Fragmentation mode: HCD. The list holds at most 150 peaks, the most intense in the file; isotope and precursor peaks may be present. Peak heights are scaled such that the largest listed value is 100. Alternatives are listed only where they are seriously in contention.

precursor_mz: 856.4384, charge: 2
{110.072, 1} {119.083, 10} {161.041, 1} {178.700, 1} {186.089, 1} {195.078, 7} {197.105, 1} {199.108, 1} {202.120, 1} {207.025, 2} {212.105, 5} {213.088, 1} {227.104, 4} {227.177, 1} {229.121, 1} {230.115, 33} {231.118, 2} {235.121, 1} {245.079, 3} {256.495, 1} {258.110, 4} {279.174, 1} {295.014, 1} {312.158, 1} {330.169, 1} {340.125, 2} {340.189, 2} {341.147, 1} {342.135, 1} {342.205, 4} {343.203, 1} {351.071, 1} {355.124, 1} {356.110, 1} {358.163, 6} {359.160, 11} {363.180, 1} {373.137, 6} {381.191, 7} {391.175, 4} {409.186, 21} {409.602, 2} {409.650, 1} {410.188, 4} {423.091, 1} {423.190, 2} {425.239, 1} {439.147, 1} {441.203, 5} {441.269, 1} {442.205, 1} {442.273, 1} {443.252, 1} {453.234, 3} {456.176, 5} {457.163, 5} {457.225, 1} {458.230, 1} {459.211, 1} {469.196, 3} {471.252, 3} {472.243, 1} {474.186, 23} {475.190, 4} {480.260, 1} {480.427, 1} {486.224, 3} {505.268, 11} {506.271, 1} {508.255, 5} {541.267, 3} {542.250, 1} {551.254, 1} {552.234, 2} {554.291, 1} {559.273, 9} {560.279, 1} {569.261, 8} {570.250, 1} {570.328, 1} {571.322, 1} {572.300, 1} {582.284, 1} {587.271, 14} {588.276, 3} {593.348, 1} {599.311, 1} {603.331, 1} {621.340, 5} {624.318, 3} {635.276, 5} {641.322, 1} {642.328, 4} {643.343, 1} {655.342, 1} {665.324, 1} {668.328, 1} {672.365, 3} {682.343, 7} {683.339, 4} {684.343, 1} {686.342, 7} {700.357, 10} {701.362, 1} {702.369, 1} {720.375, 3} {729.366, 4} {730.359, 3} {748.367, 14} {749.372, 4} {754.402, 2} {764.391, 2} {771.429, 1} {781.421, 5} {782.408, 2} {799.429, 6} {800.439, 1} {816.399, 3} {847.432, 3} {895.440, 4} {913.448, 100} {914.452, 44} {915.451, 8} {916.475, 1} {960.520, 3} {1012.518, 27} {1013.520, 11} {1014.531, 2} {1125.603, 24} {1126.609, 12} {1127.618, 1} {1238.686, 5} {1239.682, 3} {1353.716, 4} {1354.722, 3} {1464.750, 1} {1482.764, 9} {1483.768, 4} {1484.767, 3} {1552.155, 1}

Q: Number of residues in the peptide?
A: 15 residues in total.

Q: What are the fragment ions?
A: 279.174 is y(2) +LF | 505.268 is y(4) +PE | 642.328 is y(5) +H | 729.366 is y(6) +S | 816.399 is y(7) +S | 913.448 is y(8) +P | 457.225 is y(8)^2 | 1012.518 is y(9) +V | 1125.603 is y(10) +L | 1238.686 is y(11) +I | 1353.716 is y(12) +D | 1482.764 is y(13) +E | 230.115 is b(2) +TQ | 359.160 is b(3) +E | 474.186 is b(4) +D | 587.271 is b(5) +I | 700.357 is b(6) +L | 799.429 is b(7) +V | 624.318 is y(5)-H2O | 895.440 is y(8)-H2O | 1464.750 is y(13)-H2O | 212.105 is b(2)-H2O | 213.088 is b(2)-NH3 | 341.147 is b(3)-H2O | 342.135 is b(3)-NH3 | 456.176 is b(4)-H2O | 457.163 is b(4)-NH3 | 569.261 is b(5)-H2O | 570.250 is b(5)-NH3 | 682.343 is b(6)-H2O | 781.421 is b(7)-H2O | 782.408 is b(7)-NH3 | 202.120 is a(2) | 559.273 is a(5) | 672.365 is a(6) | 771.429 is a(7) | 847.432 is precursor-H2O^2 | 199.108 is int PE-CO | 227.104 is int PE | 227.177 is int IL | 229.121 is int DI | 235.121 is int HP | 245.079 is int ED | 258.110 is int QE | 340.189 is int PEL | 342.205 is int DIL | 358.163 is int EDI | 373.137 is int QED | 409.186 is int PSSH | 471.252 is int EDIL | 486.224 is int QEDI | 110.072 is immonium H | 231.118 is b(2)+i | 410.188 is int PSSH+i | 475.190 is b(4)+i | 506.271 is y(4)+i | 560.279 is a(5)+i | 588.276 is b(5)+i | 701.362 is b(6)+i | 702.369 is b(6)+2i | 800.439 is b(7)+i | 914.452 is y(8)+i | 915.451 is y(8)+2i | 1013.520 is y(9)+i | 1014.531 is y(9)+2i | 1126.609 is y(10)+i | 1127.618 is y(10)+2i | 1239.682 is y(11)+i | 1354.722 is y(12)+i | 1483.768 is y(13)+i | 1484.767 is y(13)+2i

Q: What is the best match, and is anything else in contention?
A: TQEDILVPSSHPELF
Confidence: confident

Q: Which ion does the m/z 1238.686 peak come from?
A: The peak at m/z 1238.686 is assigned to y(11), which represents the last 11 residues (ILVPSSHPELF), charge 1+.